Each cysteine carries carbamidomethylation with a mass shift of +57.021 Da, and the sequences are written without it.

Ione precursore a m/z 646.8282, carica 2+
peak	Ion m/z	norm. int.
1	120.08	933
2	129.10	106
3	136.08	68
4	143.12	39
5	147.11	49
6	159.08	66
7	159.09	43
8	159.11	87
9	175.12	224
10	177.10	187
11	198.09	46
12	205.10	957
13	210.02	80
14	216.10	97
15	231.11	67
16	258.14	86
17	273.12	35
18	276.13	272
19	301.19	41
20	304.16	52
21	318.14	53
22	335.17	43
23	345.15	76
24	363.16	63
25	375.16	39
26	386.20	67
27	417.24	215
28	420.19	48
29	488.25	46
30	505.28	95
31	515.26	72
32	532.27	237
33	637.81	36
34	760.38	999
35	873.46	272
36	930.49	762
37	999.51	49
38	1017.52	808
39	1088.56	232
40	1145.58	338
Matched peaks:
120.08	imm(F)
159.08	int(AS)
175.12	y1
177.10	a2
198.09	int(GAS-H2O)
205.10	b2
216.10	int(GAS)
258.14	int(SGL)
273.12	int(GASG)
276.13	b3
304.16	y2
335.17	a4
345.15	b4-H2O
363.16	b4
417.24	y3
420.19	b5
515.26	b6-H2O
532.27	y4
760.38	y6
873.46	y7
930.49	y8
999.51	y9-H2O
1017.52	y9
1088.56	y10
1145.58	y11
ID: FGASGLLDDIER
Certainty: confident
Modifications: none
Formula: C56H89N15O20
Monoisotopic mass: 1291.6408 Da
Bonds covered: 10 of 11
Observed mass: 1291.642 Da
Residues whose order the peaks leave open: L7-D8

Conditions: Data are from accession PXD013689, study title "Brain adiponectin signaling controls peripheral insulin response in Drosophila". The biological source of the sample is Drosophila melanogaster. The protease here was trypsin. The instrument used was Q Exactive.